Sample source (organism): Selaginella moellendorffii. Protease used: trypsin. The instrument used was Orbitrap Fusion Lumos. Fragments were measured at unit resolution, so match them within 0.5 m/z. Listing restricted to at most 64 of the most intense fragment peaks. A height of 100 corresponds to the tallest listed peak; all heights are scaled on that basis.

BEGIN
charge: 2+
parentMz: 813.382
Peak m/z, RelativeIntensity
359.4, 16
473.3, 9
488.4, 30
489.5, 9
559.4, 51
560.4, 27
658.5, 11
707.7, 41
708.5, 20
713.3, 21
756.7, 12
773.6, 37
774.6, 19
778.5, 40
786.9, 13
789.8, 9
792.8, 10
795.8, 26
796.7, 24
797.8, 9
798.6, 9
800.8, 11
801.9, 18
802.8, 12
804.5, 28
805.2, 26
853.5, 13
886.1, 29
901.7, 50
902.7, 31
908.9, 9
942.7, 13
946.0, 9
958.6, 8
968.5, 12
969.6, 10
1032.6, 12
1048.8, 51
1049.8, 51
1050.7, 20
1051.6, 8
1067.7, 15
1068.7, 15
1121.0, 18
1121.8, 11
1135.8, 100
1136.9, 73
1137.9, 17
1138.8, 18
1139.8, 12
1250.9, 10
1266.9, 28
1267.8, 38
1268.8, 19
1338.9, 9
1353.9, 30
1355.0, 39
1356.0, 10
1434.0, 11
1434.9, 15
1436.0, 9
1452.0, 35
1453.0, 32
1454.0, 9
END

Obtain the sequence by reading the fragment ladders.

The precursor, m/z 813.382 with charge state 2+, has neutral mass 1624.749 Da.

Reading the y ions from the C-terminus, with water plus a proton (19.018) as the start:
y(n) 359.4: +340.4 = unidentified residues
y(n) 488.4: +129.0 = E
y(n) 559.4: +71.0 = A
y(n) 658.5: +99.1 = V
y(n) 773.6: +115.1 = D
y(n) 901.7: +128.1 = K/Q
y(n) 1048.8: +147.1 = F
y(n) 1135.8: +87.0 = S
y(n) 1266.9: +131.1 = M
y(n) 1353.9: +87.0 = S
Delta mass, final y ion to intact peptide (MH+): 271.9 = unidentified residues

b-ion ladder, read starting at the N-terminus, from a single proton (1.007):
b(n) 853.5: +852.5 = unidentified residues
b(n) 968.5: +115.0 = D
b(n) 1067.7: +99.2 = V
b(n) 1138.8: +71.1 = A
b(n) 1267.8: +129.0 = E
b(n) 1338.9: +71.1 = A
b(n) 1452.0: +113.1 = L/I
Final b -> MH+ less water: 155.7 = R

Sequence with mass gaps: {271.9}SMSF(K/Q)DVAEALR. Any L could be I.

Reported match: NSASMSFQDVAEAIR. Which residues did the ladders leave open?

The gap of 271.9 is NSA, calculated 272.112.
Calculated mass 1624.752 Da; observed 1624.749 Da.

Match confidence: secure, 99%
Peak labels:
- y(3)+, 359.4
- y(4)+, 488.4
- y(5)+, 559.4
- y(6)+, 658.5
- y(7)+, 773.6
- y(8)+, 901.7
- y(9)+, 1048.8
- y(10)+, 1135.8
- y(11)+, 1266.9
- y(12)+, 1353.9
- y(13)++, 713.3
- b(8)+, 853.5
- b(9)+, 968.5
- b(10)+, 1067.7
- b(11)+, 1138.8
- b(12)+, 1267.8
- b(13)+, 1338.9
- b(14)+, 1452.0
- b(5)-H2O+, 473.3
- b(10)-H2O+, 1049.8
- b(14)-NH3+, 1434.9
- y(14)++ or y(7)-NH3+, 756.7
- y(4)+ 13C, 489.5
- y(7)+ 13C, 774.6
- y(8)+ 13C, 902.7
- b(10)-H2O+ 13C, 1050.7
- y(10)+ 13C, 1136.9
- b(11)+ 13C, 1139.8
- b(12)+ 13C, 1268.8
- b(14)-NH3+ 13C, 1436.0
- b(14)+ 13C, 1453.0